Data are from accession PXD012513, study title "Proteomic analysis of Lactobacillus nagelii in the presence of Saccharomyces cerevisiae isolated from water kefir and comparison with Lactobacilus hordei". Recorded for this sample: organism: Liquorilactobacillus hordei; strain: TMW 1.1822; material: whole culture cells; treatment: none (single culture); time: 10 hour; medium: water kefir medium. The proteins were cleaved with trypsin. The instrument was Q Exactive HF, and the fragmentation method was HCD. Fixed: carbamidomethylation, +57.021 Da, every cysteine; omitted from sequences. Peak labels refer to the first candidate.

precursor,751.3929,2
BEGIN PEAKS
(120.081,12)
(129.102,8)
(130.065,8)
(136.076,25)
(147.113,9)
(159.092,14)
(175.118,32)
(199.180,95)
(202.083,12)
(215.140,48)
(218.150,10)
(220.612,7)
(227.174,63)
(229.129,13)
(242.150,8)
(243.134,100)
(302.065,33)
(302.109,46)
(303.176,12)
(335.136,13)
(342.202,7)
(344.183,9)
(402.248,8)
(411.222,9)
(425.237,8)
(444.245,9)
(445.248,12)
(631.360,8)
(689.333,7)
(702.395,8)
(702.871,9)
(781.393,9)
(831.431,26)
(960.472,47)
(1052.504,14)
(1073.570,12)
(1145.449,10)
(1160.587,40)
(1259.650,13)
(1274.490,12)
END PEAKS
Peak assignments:
* 175.118 = y1
* 402.248 = y3
* 631.360 = y5
* 702.395 = y6
* 831.431 = y7
* 960.472 = y8
* 1073.570 = y9
* 1160.587 = y10
* 1259.650 = y11
* 243.134 = b2
* 342.202 = b3
* 411.222 = b4-18
* 215.140 = a2
* 242.150 = internal QI
Best match: LEVSLEEATQINR
P(correct): 0.99
Modifications: none
Explained intensity: 43%
Bonds covered: 9 of 12
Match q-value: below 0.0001
From protein: Transcription termination/antitermination protein NusA (nusA, A0A3Q8CSX9)
Protein's organism: Liquorilactobacillus hordei
Order not fixed by the main ion series: L1-E2, T9-Q10, I11-N12